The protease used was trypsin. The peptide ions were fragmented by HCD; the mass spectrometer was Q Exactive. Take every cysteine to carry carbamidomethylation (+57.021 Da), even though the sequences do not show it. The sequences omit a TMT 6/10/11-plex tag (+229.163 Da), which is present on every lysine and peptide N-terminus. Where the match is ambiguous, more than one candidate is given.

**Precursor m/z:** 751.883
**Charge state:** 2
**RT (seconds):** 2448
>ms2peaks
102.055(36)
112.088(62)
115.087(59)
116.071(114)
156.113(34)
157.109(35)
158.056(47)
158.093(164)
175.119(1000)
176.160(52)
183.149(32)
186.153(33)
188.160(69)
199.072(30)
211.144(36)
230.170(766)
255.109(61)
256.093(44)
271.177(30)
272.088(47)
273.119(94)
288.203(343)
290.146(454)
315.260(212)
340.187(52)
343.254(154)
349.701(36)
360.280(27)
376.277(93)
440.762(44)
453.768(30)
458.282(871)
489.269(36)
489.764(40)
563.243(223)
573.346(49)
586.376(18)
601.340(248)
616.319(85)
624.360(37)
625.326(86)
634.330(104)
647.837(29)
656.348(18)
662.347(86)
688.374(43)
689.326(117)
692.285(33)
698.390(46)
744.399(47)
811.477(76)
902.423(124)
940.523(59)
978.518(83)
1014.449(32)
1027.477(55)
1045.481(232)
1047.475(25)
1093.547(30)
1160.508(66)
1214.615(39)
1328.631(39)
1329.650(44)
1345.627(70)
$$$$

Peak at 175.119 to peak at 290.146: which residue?
Observed difference: 115.027. Matching residue: aspartate (D). Residue mass: 115.027.

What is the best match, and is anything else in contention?
IDE(+14.02)PLEGSEDR
Estimated confidence: fairly high, 90%
Runners-up: -

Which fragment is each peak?
102.055	Imm-E
112.088	Imm-R-NH3
157.109	y1-H2O
158.093	y1-NH3
175.119	y1
183.149	int. PL-CO
211.144	int. PL
230.170	cleaved tag
273.119	y2-NH3
290.146	y2
315.260	a1
340.187	int. PLE
343.254	b1
458.282	b2
563.243	y5
573.346	a3
601.340	b3
692.285	y6
698.390	b4
811.477	b5
902.423	y8
940.523	b6
1027.477	y9-H2O
1045.481	y9
1160.508	y10